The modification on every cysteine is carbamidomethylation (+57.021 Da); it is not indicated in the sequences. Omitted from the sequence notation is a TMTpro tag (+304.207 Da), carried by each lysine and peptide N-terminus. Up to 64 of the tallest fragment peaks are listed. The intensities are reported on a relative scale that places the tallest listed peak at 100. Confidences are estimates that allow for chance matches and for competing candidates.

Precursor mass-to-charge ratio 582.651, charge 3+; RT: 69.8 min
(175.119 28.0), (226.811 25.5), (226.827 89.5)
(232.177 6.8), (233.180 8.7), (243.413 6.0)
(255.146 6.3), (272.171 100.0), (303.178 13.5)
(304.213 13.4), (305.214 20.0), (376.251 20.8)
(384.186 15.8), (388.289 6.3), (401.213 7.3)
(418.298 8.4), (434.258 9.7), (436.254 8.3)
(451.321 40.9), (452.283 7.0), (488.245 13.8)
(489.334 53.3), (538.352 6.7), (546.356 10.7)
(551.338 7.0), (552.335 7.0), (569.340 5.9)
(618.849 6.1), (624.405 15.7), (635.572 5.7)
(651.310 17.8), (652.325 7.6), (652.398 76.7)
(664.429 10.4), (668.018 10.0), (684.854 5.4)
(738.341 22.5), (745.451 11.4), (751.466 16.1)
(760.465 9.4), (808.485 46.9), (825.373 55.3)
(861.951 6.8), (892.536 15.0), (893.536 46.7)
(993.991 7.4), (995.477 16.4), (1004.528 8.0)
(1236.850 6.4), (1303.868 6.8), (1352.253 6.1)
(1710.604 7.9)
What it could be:
  ALYVGISSYSPER, probability 98%
PTMs: only the fixed ones
Molecular formula: C73[13C]7H125N17[15N]2O24
Cleavages seen: 11 of 12
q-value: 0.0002
Ions assigned:
(175.119 28.0) = y1+, (226.811 25.5) = unassigned, (226.827 89.5) = unassigned
(232.177 6.8) = unassigned, (233.180 8.7) = unassigned, (243.413 6.0) = unassigned
(255.146 6.3) = unassigned, (272.171 100.0) = unassigned, (303.178 13.5) = unassigned
(304.213 13.4) = unassigned, (305.214 20.0) = intact tag, (376.251 20.8) = b1+
(384.186 15.8) = y3-NH3+, (388.289 6.3) = unassigned, (401.213 7.3) = y3+
(418.298 8.4) = unassigned, (434.258 9.7) = unassigned, (436.254 8.3) = unassigned
(451.321 40.9) = unassigned, (452.283 7.0) = unassigned, (488.245 13.8) = y4+
(489.334 53.3) = b2+, (538.352 6.7) = unassigned, (546.356 10.7) = unassigned
(551.338 7.0) = unassigned, (552.335 7.0) = unassigned, (569.340 5.9) = unassigned
(618.849 6.1) = unassigned, (624.405 15.7) = a3+, (635.572 5.7) = unassigned
(651.310 17.8) = y5+, (652.325 7.6) = unassigned, (652.398 76.7) = b3+
(664.429 10.4) = unassigned, (668.018 10.0) = unassigned, (684.854 5.4) = unassigned
(738.341 22.5) = y6+, (745.451 11.4) = unassigned, (751.466 16.1) = b4+
(760.465 9.4) = unassigned, (808.485 46.9) = b5+, (825.373 55.3) = y7+
(861.951 6.8) = unassigned, (892.536 15.0) = unassigned, (893.536 46.7) = unassigned
(993.991 7.4) = unassigned, (995.477 16.4) = y9+, (1004.528 8.0) = unassigned
(1236.850 6.4) = unassigned, (1303.868 6.8) = unassigned, (1352.253 6.1) = unassigned
(1710.604 7.9) = unassigned

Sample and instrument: Digestion protease: trypsin. Note that the instrument was Orbitrap Fusion Lumos.